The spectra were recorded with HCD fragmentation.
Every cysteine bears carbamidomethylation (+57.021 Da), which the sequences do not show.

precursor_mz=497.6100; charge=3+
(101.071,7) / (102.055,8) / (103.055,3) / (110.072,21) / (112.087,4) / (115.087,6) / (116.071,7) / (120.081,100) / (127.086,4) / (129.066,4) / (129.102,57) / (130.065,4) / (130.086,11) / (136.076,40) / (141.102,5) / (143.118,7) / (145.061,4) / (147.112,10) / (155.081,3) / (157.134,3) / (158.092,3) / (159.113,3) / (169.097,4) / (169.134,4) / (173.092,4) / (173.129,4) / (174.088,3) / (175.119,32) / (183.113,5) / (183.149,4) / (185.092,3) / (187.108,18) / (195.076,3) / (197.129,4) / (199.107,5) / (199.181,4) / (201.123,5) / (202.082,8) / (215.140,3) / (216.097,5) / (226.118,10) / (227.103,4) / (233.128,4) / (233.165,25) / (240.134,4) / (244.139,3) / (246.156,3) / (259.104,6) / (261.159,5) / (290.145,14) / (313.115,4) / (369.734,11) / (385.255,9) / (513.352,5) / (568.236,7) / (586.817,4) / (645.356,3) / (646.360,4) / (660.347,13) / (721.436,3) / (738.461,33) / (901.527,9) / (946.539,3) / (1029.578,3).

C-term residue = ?
It is arginine (R).

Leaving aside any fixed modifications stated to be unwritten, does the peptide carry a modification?
Negative.

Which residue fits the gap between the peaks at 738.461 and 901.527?
That is a gap of 163.066, so it matches tyrosine (Y) (residue mass 163.063).

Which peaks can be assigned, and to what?
y1 +R at 175.12, y3 +PL at 385.26, y4 +K at 513.35, y6 +PQ at 738.46, y6^2 at 369.73, y7 +Y at 901.53, y9 +GA at 1029.58, b2 +FL at 261.16, y1-NH3 at 158.09, y6-NH3 at 721.44, a2 at 233.17, int(GA) at 129.07, int(SG) at 145.06, int(NS-CO) at 174.09, int(NS) at 202.08, int(SGA) at 216.10, int(PQ) at 226.12, int(NSG) at 259.10, immonium Q at 101.07, immonium R-NH3 at 112.09, immonium F at 120.08, immonium Y at 136.08

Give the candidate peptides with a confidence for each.
FLNSGAYPQKPLR (99%)

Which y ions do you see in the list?
y1, y3, y4, y6, y7 and y9.